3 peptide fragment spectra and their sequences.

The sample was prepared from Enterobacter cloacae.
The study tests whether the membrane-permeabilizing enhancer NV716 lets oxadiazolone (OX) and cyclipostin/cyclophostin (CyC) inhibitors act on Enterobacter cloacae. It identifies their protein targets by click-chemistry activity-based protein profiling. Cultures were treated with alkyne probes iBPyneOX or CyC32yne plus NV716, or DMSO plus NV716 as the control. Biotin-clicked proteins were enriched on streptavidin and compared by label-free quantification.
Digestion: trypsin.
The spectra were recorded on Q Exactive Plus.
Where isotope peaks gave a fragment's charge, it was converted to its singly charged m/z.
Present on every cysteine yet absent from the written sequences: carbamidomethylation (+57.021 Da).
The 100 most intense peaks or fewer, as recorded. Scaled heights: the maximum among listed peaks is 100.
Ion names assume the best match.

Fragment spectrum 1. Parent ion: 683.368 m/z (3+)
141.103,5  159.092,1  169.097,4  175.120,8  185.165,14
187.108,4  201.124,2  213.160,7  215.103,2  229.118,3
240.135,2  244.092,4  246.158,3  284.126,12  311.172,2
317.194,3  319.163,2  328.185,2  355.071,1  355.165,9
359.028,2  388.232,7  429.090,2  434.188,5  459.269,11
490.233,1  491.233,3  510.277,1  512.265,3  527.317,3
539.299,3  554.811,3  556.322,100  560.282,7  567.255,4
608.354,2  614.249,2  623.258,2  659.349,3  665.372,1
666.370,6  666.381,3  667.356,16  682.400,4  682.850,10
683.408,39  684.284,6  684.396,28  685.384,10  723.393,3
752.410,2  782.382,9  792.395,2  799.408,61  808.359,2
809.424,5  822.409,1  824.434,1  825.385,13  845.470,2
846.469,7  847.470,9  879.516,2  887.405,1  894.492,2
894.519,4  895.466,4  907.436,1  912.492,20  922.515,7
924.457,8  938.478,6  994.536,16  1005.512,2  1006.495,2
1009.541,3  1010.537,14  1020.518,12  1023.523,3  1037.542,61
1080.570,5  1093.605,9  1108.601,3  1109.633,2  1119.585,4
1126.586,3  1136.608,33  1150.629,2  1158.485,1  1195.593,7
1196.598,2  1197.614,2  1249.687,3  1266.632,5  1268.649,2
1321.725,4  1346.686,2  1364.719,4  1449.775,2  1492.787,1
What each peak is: 556.322 y6, 1037.542 b10, 799.408 y8, 1136.608 b11, 912.492 y9, 667.356 y7-NH3, 994.536 y10-NH3, 185.165 a2, 1020.518 b10-NH3, 459.269 y5, 782.382 y8-NH3, 175.120 y1, 388.232 y4, 922.515 b9, 213.160 b2, 809.424 b8, 141.103 PA-CO internal, 169.097 PA internal, 895.466 y9-NH3, 244.092 DQ internal, 1119.585 b11-NH3, 894.519 a9, 1364.719 b13, 187.108 DV-CO internal, 317.194 y3, 1126.586 y11, 1249.687 b12, 246.158 y2, 539.299 y6-NH3, 229.118 ID internal, 1009.541 a10, 608.354 b5, 215.103 DV internal, 752.410 b7, 792.395 b8-NH3, 328.185 IDV internal, 311.172 PAAA internal, 240.135 PAA internal, 201.124 IS internal, 1492.787 b14, 665.372 b6
Interpretation: VISK[+43.0058]HGSGIDVIDQPAAAAR
Confidence: 0.90
Molecular formula: C87H146N28O29; Cleavages seen: 16 of 19; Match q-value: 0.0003; Precursor neutral mass: 2047.082 Da; Residues the ladder does not order: V1-I2, S3-H5

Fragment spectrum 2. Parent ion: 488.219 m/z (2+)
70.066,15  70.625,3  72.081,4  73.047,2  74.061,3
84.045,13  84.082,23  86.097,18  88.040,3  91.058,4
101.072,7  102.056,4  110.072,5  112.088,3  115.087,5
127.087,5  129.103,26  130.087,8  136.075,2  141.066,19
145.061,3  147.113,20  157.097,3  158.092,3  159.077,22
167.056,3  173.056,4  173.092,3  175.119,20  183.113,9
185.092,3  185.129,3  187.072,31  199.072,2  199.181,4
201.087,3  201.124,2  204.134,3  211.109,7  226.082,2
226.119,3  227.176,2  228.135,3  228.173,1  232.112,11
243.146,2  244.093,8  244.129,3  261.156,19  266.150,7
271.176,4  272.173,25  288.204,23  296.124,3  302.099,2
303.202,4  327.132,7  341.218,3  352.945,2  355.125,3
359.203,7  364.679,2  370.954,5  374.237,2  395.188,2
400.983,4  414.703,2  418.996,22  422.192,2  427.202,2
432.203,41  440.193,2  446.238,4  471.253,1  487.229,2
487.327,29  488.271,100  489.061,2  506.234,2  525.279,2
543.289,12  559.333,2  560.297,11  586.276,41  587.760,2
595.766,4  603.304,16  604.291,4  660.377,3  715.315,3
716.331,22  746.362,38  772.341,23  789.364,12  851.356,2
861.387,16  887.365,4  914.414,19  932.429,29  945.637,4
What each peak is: 432.203 y3, 586.276 y4-NH3, 187.072 b2, 272.173 y2, 772.341 y6-NH3, 159.077 a2, 175.119 y1, 603.304 y4, 70.066 P immonium, 84.045 E-H2O immonium, 789.364 y6, 244.093 b3, 102.056 E immonium, 887.365 y7-NH3, 158.092 y1-NH3, 715.315 y5-NH3, 88.040 D immonium, 355.125 b4-H2O, 112.088 R-NH3 immonium, 302.099 DGE internal, 226.082 b3-H2O, 395.188 y6++
Interpretation: ADGEK[+43.0058]CPR
Confidence: 0.90
Molecular formula: C37H62N14O15S; Cleavages seen: 6 of 7; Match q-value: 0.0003; Precursor neutral mass: 974.423 Da; Residues the ladder does not order: A1-D2

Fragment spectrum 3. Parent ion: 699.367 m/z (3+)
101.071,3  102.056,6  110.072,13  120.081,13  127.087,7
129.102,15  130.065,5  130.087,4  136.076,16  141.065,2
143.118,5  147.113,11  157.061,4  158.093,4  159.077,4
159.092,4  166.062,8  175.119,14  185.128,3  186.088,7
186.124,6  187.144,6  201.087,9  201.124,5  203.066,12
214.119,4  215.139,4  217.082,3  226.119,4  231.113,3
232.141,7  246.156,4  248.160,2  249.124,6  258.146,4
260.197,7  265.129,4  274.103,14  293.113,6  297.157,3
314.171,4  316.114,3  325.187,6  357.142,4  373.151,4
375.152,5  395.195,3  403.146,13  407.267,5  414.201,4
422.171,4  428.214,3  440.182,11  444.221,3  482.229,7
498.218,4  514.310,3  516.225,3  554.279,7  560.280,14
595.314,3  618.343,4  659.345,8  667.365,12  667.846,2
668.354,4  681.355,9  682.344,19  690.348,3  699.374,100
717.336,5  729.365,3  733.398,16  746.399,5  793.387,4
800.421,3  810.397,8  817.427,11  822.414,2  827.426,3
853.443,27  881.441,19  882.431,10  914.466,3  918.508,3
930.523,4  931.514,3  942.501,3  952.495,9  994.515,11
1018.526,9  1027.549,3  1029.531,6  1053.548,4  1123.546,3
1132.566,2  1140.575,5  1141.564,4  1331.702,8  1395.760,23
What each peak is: 682.344 y6, 881.441 y8, 129.102 y1-H2O, 994.515 y9, 817.427 y15-H2O++, 147.113 y1, 810.397 y7, 482.229 y4, 102.056 E immonium, 746.399 y7-CH4SO, 793.387 y7-NH3, 130.087 y1-NH3, 618.343 y6-CH4SO, 930.523 y9-CH4SO, 101.071 Q immonium, 395.195 y3, 595.314 y5, 1123.546 y10, 248.160 y2
Interpretation: GMRVVRSDAELAQSISM[+15.9949]TK at M+1
Confidence: 0.90
Molecular formula: C85H151N27O30S2; Cleavages seen: 10 of 18; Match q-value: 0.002; Precursor neutral mass: 2095.079 Da (M+1 peak); Residues the ladder does not order: G1-A9